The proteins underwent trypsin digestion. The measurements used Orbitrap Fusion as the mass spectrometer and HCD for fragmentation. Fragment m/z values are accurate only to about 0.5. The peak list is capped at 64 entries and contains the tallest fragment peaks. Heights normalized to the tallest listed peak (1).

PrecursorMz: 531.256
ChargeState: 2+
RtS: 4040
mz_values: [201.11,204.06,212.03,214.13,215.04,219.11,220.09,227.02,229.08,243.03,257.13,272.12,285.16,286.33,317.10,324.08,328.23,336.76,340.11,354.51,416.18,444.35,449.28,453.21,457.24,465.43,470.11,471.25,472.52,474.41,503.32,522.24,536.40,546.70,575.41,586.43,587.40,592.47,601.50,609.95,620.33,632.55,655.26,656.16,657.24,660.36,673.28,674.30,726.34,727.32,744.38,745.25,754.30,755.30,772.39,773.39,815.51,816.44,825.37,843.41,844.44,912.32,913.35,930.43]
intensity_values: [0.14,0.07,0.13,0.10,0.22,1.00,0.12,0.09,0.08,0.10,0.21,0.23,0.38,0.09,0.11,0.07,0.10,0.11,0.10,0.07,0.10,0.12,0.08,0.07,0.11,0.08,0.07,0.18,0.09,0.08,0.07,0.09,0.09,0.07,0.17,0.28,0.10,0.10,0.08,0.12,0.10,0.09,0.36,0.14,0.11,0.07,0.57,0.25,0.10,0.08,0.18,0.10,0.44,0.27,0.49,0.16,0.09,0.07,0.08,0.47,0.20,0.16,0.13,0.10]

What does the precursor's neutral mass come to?
By the relation M = (m/z − 1.00728) × 2, M is 1060.497 Da.

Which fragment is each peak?
y2: 219.11
b2: 285.16
b3: 471.25
b5: 673.28
b6: 772.39
b7: 843.41
b8: 930.43
y2-H2O: 201.11
b3-H2O: 453.21
b5-H2O: 655.26
b6-H2O: 754.30
b7-H2O: 825.37
a2: 257.13
a6: 744.38
precursor-H2O^2: 522.24
b5-H2O iso1: 656.16
b5 iso1: 674.30
b6-H2O iso1: 755.30
b6 iso1: 773.39
b7 iso1: 844.44

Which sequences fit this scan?
1. HFWDSVASL (near certain)

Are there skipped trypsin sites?
None.

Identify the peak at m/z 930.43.
m/z 930.43 is identified as b8, representing the first 8 residues (HFWDSVAS), charge 1+.

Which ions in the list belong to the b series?
b2, b3, b5, b6, b7 and b8.